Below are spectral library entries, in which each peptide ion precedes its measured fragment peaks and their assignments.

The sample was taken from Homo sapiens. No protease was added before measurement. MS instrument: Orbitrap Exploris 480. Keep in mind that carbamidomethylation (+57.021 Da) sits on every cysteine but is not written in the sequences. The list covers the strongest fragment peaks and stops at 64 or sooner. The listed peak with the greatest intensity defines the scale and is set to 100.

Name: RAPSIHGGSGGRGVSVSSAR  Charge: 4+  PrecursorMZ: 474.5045
mz 617.319 abund 100 = y14++ | mz 110.071 abund 55 = immonium H | mz 456.851 abund 48 | mz 525.315 abund 45 = b5 | mz 457.567 abund 43 = y15+++ | mz 288.864 abund 21
mz 497.321 abund 19 = a5 | mz 331.690 abund 19 = b6++ | mz 588.808 abund 17 = y13++ | mz 456.188 abund 17 | mz 129.102 abund 16 | mz 470.248 abund 12 = p-NH3++++
mz 685.845 abund 12 = y15++ | mz 156.077 abund 11 | mz 470.501 abund 10 = p-NH3++++ 13C | mz 412.229 abund 9 = b4 | mz 244.874 abund 7 | mz 289.863 abund 7
mz 455.855 abund 7 | mz 360.201 abund 7 = b7++ | mz 175.119 abund 6 = y1 | mz 306.875 abund 5 | mz 178.053 abund 5 | mz 470.002 abund 4 = p-H2O++++
mz 470.756 abund 4 = p-NH3++++ 13C2 | mz 420.220 abund 4 = y4 | mz 561.304 abund 4 | mz 556.624 abund 4 = y18+++ | mz 223.066 abund 3 | mz 307.940 abund 3
mz 608.811 abund 3 = y14-NH3++ | mz 560.298 abund 3 = y12++ | mz 580.304 abund 3 = y19+++ | mz 102.056 abund 3 | mz 587.302 abund 3 = b13-NH3++ | mz 116.072 abund 3
mz 608.305 abund 3 | mz 469.258 abund 3 | mz 527.314 abund 3 | mz 762.417 abund 3 = y8 | mz 459.745 abund 3 | mz 317.694 abund 3
mz 262.887 abund 3 | mz 307.873 abund 3 | mz 544.617 abund 3 | mz 516.783 abund 3 = y11++ | mz 466.251 abund 3 | mz 136.077 abund 3
mz 463.248 abund 3 | mz 120.082 abund 3 | mz 606.324 abund 2 = y6 | mz 468.937 abund 2 | mz 324.984 abund 2 | mz 519.284 abund 2 = y5
mz 430.852 abund 2 | mz 560.973 abund 2 | mz 428.792 abund 2 | mz 169.099 abund 2 = internal AP | mz 263.884 abund 2 | mz 110.062 abund 2
mz 601.831 abund 2 | mz 450.245 abund 2 | mz 465.753 abund 2 | mz 136.979 abund 2
Certainty: firm

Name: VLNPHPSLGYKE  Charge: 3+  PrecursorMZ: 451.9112
mz 129.102 abund 100 | mz 185.165 abund 80 = a2 | mz 793.410 abund 72 = y7 | mz 465.738 abund 71 = y8++ | mz 514.264 abund 46 = y9++ | mz 571.287 abund 44 = y10++
mz 627.829 abund 38 = y11++ | mz 235.119 abund 37 = internal PH | mz 110.071 abund 35 = immonium H | mz 213.160 abund 30 = b2 | mz 136.076 abund 24 = immonium Y | mz 178.053 abund 22
mz 456.731 abund 19 = y8-H2O++ | mz 160.043 abund 18 | mz 120.081 abund 17 | mz 163.039 abund 17 | mz 276.156 abund 15 = y2 | mz 1027.521 abund 15 = y9
mz 562.773 abund 15 = y10-NH3++ | mz 116.071 abund 15 | mz 146.081 abund 13 | mz 210.026 abund 13 | mz 130.050 abund 13 = y1-H2O | mz 148.061 abund 13 = y1
mz 655.324 abund 13 | mz 434.146 abund 12 | mz 102.055 abund 12 = immonium E | mz 173.129 abund 11 | mz 349.160 abund 10 = internal NPH | mz 979.496 abund 10
mz 228.134 abund 10 = internal LN | mz 127.039 abund 10 | mz 397.208 abund 10 = y7++ | mz 166.062 abund 9 | mz 111.044 abund 9 | mz 576.771 abund 8
mz 930.468 abund 8 = y8 | mz 696.364 abund 8 = y6 | mz 433.163 abund 8 | mz 166.086 abund 8 | mz 156.077 abund 8 | mz 266.126 abund 7
mz 594.357 abund 7 | mz 866.422 abund 7 | mz 707.450 abund 7 | mz 163.124 abund 7 | mz 207.124 abund 7 = internal PH-CO | mz 562.284 abund 7 = y10-H2O++
mz 324.981 abund 7 | mz 646.356 abund 7 = internal PSLGYK | mz 128.071 abund 7 | mz 535.262 abund 6 | mz 139.039 abund 6 | mz 130.087 abund 6
mz 572.298 abund 6 | mz 657.393 abund 6 | mz 115.022 abund 6 | mz 752.376 abund 6 | mz 147.114 abund 6 | mz 496.241 abund 6 = y4
mz 195.077 abund 5 | mz 648.349 abund 5 | mz 516.290 abund 5 | mz 816.440 abund 5
Certainty: firm

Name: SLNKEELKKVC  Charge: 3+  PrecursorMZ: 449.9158
mz 322.982 abund 100 | mz 173.129 abund 55 = a2 | mz 574.311 abund 52 = y9++ | mz 129.102 abund 25 | mz 179.049 abund 14 = y1 | mz 324.199 abund 12 = y5++
mz 120.081 abund 11 | mz 565.799 abund 10 = y9-NH3++ | mz 201.123 abund 9 = b2 | mz 517.289 abund 8 = y8++ | mz 534.308 abund 8 = y4 | mz 420.905 abund 7 = y10+++
mz 389.193 abund 7 = y3-NH3 | mz 905.475 abund 7 = y7 | mz 406.214 abund 6 = y3 | mz 444.240 abund 5 = p-NH3+++ | mz 166.086 abund 5 | mz 321.985 abund 5
mz 701.345 abund 5 = b6 | mz 443.912 abund 4 = p-H2O+++ | mz 110.071 abund 4 | mz 630.850 abund 4 = y10++ | mz 585.350 abund 4 = b10++ | mz 226.118 abund 3
mz 242.113 abund 3 | mz 631.363 abund 3 | mz 383.210 abund 3 = y9+++ | mz 467.840 abund 3 | mz 243.145 abund 3 = internal NK | mz 522.285 abund 3
mz 546.288 abund 3 | mz 485.293 abund 3 | mz 565.308 abund 3 = y9-H2O++ | mz 102.054 abund 3 = immonium E | mz 214.118 abund 3 | mz 278.117 abund 3 = y2
mz 136.075 abund 3 | mz 636.343 abund 2 | mz 647.400 abund 2 = y5 | mz 513.295 abund 2 | mz 133.043 abund 2 = immonium C(cam) | mz 906.492 abund 2
mz 776.440 abund 2 = y6 | mz 209.100 abund 2 | mz 613.347 abund 2 | mz 520.545 abund 2 | mz 372.190 abund 2 = internal NKE | mz 508.782 abund 2 = y8-NH3++
mz 513.547 abund 2 | mz 490.254 abund 2 | mz 534.055 abund 2 | mz 520.297 abund 2 | mz 453.247 abund 2 = y7++ | mz 614.319 abund 2
mz 619.032 abund 2 | mz 394.091 abund 2 | mz 379.717 abund 2 = y6-H2O++ | mz 727.440 abund 2 | mz 231.972 abund 2 | mz 393.086 abund 2
mz 673.367 abund 1 | mz 572.300 abund 1 = b5 | mz 446.458 abund 1 | mz 130.050 abund 1
Certainty: firm

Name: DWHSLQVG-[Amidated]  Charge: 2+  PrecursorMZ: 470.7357
mz 301.191 abund 100 | mz 216.139 abund 35 | mz 767.349 abund 34 = b6 | mz 178.053 abund 32 | mz 160.043 abund 18 | mz 386.244 abund 15
mz 176.020 abund 15 | mz 235.145 abund 14 | mz 260.041 abund 13 | mz 209.129 abund 11 | mz 621.277 abund 8 = b5-H2O | mz 174.124 abund 8 = y2
mz 115.021 abund 8 | mz 278.052 abund 8 | mz 639.288 abund 8 = b5 | mz 247.130 abund 8 | mz 129.102 abund 7 | mz 163.039 abund 7
mz 131.086 abund 7 | mz 656.316 abund 7 | mz 210.025 abund 7 | mz 101.071 abund 6 = immonium Q | mz 170.060 abund 6 | mz 361.667 abund 6
mz 384.178 abund 6 = b6++ | mz 526.204 abund 6 = b4 | mz 439.175 abund 6 = b3 | mz 166.087 abund 6 | mz 328.662 abund 6 | mz 110.071 abund 5 = immonium H
mz 120.081 abund 5 | mz 150.091 abund 5 | mz 411.201 abund 5 | mz 159.092 abund 5 = immonium W | mz 133.086 abund 5 | mz 157.098 abund 4
mz 866.418 abund 4 = b7 | mz 136.076 abund 4 | mz 127.039 abund 4 | mz 124.076 abund 4 | mz 113.060 abund 4 | mz 194.030 abund 4
mz 521.267 abund 4 | mz 147.044 abund 4 | mz 306.152 abund 4 | mz 739.355 abund 4 = a6 | mz 111.044 abund 3 | mz 204.067 abund 3
mz 116.071 abund 3 | mz 338.211 abund 3 | mz 452.130 abund 3 | mz 375.665 abund 3 = b6-NH3++ | mz 466.239 abund 3 | mz 132.081 abund 3
mz 133.060 abund 3 | mz 637.236 abund 3 | mz 613.311 abund 3 | mz 164.071 abund 3 | mz 206.118 abund 3 | mz 163.125 abund 3
mz 453.142 abund 3 | mz 379.131 abund 2 | mz 212.042 abund 2 | mz 824.371 abund 2
Certainty: firm

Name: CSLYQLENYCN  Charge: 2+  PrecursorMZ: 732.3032
mz 293.092 abund 100 = y2 | mz 136.076 abund 57 = immonium Y | mz 133.061 abund 49 = y1 | mz 133.044 abund 49 = a1 | mz 361.154 abund 41 = b3 | mz 510.154 abund 34
mz 528.162 abund 30 | mz 343.144 abund 25 = b3-H2O | mz 652.277 abund 23 = b5 | mz 324.102 abund 21 = internal YC | mz 765.364 abund 20 = b6 | mz 129.103 abund 20
mz 524.217 abund 19 = b4 | mz 223.120 abund 19 | mz 1171.512 abund 18 = b9 | mz 102.055 abund 18 = immonium E | mz 1008.452 abund 17 = b8 | mz 456.156 abund 17 = y3
mz 276.065 abund 16 = y2-NH3 | mz 570.198 abund 16 = y4 | mz 894.404 abund 15 = b7 | mz 178.053 abund 15 | mz 438.144 abund 13 = y3-H2O | mz 248.071 abund 13 = b2
mz 714.235 abund 13 | mz 275.080 abund 13 = y2-H2O | mz 274.093 abund 12 | mz 586.258 abund 12 | mz 210.026 abund 11 | mz 181.098 abund 11
mz 631.272 abund 10 | mz 496.223 abund 9 = a4 | mz 812.328 abund 9 = y6 | mz 278.114 abund 8 = internal NY | mz 163.039 abund 8 | mz 292.134 abund 8
mz 1154.484 abund 8 = b9-NH3 | mz 230.060 abund 8 = b2-H2O | mz 126.055 abund 8 | mz 991.426 abund 8 = b8-NH3 | mz 520.244 abund 7 = internal LENY | mz 101.071 abund 7 = immonium Q
mz 405.215 abund 7 = internal LYQ | mz 166.087 abund 7 | mz 635.253 abund 7 = b5-NH3 | mz 250.119 abund 7 = internal NY-CO | mz 389.145 abund 7 | mz 842.470 abund 7
mz 648.302 abund 6 | mz 1118.477 abund 6 | mz 244.094 abund 6 = internal EN | mz 737.370 abund 6 = a6 | mz 701.198 abund 6 | mz 748.346 abund 6
mz 226.156 abund 6 | mz 699.230 abund 6 | mz 634.266 abund 6 = b5-H2O | mz 110.071 abund 6 | mz 811.362 abund 6 | mz 686.984 abund 5
mz 120.081 abund 5 | mz 541.244 abund 5 | mz 747.355 abund 5 = b6-H2O | mz 492.257 abund 5
Certainty: firm